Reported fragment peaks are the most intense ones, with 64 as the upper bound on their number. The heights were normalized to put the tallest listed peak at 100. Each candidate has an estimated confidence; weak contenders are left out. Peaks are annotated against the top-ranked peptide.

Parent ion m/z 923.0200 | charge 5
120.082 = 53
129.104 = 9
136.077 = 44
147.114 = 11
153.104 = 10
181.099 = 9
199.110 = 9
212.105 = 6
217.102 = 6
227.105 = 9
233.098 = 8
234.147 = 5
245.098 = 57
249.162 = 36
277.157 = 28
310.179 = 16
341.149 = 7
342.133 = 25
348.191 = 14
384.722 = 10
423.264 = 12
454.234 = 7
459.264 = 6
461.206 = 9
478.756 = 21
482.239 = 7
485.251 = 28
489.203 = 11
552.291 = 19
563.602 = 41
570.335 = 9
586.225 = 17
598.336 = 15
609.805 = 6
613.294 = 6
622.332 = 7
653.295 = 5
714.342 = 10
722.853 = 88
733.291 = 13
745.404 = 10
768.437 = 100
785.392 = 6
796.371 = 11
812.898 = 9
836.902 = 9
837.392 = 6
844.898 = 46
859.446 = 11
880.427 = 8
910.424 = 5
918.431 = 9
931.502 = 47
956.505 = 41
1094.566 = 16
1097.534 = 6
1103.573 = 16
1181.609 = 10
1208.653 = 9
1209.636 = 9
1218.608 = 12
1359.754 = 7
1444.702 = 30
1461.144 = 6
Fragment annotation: y_1 +K 147.114 | y_2 +S 234.147 | y_3 +N 348.191 | y_4 +H 485.251 | y_5 +L 598.336 | y_6 +F 745.404 | y_7 +N 859.446 | y_8 +P 956.505 | y_8(2+) 478.756 | y_9 +F 1103.573 | y_9(2+) 552.291 | y_10 +D 1218.608 | y_10(2+) 609.805 | y_12 +PE 1444.702 | y_12(2+) 722.853 | y_12(3+) 482.239 | y_14(2+) +PM 836.902 | y_1-H2O 129.104 | y_12-NH3(2+) 714.342 | internal PE-CO 199.110 | internal PN 212.105 | internal PE 227.105 | internal IY-CO 249.162 | internal IY 277.157 | internal PED 342.133 | internal PEDF 489.203 | Imm-F 120.082 | Imm-Y 136.077
Sequences that fit: {"VEDGRASIYQSVVTNTSKEMSC[Carbamidomethyl]FSDFPMPEDFPNFLHNSK": 0.90}
Mods: carbamidomethylation on C22
Mass error: -4.2 ppm
Explained intensity: 51%
Protein: Flavin-containing monooxygenase 2 (FMO2, Q99518)
Location: 47-86
Precursor neutral mass: 4610.064 Da
Residues whose order the peaks leave open: V1-F26, P27-M28, P29-E30

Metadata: This one is from Homo sapiens. Fragmented using HCD.